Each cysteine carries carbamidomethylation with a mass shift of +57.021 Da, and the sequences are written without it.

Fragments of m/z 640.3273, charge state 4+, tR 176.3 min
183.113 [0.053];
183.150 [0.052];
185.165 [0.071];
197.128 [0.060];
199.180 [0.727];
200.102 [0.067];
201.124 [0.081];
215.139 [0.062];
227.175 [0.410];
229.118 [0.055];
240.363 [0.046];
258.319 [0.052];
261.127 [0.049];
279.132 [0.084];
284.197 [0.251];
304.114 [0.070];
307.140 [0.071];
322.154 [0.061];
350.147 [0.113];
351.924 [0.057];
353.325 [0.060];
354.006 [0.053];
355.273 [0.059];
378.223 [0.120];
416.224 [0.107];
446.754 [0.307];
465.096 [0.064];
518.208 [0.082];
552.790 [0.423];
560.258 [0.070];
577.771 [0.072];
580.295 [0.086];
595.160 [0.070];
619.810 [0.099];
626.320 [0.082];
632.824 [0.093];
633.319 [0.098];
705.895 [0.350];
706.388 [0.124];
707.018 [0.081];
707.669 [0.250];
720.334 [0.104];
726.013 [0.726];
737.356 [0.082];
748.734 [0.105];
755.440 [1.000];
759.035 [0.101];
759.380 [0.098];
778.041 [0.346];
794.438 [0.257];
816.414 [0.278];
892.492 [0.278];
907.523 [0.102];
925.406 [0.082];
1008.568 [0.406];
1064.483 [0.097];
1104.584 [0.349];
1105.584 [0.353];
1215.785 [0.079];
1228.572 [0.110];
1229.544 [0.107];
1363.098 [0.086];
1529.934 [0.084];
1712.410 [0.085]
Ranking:
1. ILGVGPDGHTCSLFPDHPLLQER (prob. 0.90)
PTMs: only the fixed ones
Calculated mass: 2557.2747 Da
Error: +2.1 ppm
Matched intensity: 53%
Bond coverage: 6 of 22
Source protein: 6-phosphogluconolactonase (PGLS, O95336)
Protein positions: 146-168
Species: Homo sapiens
Peak labels:
* 183.113 = internal-SL-H2O
* 199.180 = a2
* 201.124 = internal-SL
* 227.175 = b2
* 284.197 = b3
* 350.147 = internal-PDH
* 378.223 = y6²⁺
* 446.754 = y7²⁺
* 552.790 = y9²⁺
* 726.013 = y19³⁺
* 755.440 = y6
* 759.035 = y20³⁺
* 778.041 = y21³⁺
* 892.492 = y7
* 1104.584 = y9
* 1105.584 = y9 iso1

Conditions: Source species: Homo sapiens. Sample details: material: peripheral blood mononuclear cell nuclear extract; treatment: none (nuclear proteome); extract: nuclear extract, FASP digest; method: label-free, SAX fractionation; fraction: SAX pH 5. Tandem mass spectra were obtained by HCD.